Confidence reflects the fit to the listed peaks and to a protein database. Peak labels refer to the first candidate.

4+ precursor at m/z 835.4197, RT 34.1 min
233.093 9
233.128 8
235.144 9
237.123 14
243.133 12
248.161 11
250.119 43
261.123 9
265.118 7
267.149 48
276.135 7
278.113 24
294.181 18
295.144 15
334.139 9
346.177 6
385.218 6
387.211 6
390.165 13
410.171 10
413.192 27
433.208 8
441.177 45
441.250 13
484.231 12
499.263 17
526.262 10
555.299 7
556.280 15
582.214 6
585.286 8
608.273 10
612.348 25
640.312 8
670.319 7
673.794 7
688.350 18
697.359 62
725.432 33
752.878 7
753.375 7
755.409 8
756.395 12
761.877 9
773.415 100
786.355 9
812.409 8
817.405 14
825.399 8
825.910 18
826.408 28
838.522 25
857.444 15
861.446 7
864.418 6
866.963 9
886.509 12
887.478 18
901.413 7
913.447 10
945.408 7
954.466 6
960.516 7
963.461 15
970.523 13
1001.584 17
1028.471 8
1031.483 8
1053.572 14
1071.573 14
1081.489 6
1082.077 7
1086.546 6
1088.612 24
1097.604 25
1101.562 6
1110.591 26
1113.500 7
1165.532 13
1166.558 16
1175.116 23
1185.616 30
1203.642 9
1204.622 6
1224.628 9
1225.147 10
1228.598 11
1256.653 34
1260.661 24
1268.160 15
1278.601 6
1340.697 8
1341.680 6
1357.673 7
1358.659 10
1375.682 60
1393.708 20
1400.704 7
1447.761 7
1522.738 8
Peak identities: y2 +TK (248.161), y7 (773.415), y7^2 (387.211), y8 +I (886.509), y15^2 (866.963), y18^2 +PYL (1053.572), y19^2 +G (1082.077), y20^2 +G (1110.591), y21^2 +E (1175.116), y23^2 +SV (1268.160), b2 +NY (278.113), b3 +Y (441.177), y7-18 (755.409), y7-17 (756.395), y11-18^2 (612.348), y24-18^2 (1340.697), b24-18^2 (1358.659), a2 (250.119), int(PANKD) (526.262)
Putative IDs:
1) NYYVTYSVEGGPYLAYKENQLIPANKDTK [highly likely, 90%]
Molecular formula: C153H228N36O48; Backbone bonds with an ion: 11 of 28; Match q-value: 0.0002; Order taken from the database: N1-Y2, V4-Y6, S7-V8, P12-L14, A15-L21, P23-D27, T28-K29

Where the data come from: Organism: Pocillopora acuta. Conditions of this sample: material: whole larvae (pool of 10); time: planula larva. Cleaved with trypsin. How were the spectra acquired? On Q Exactive HF, using HCD.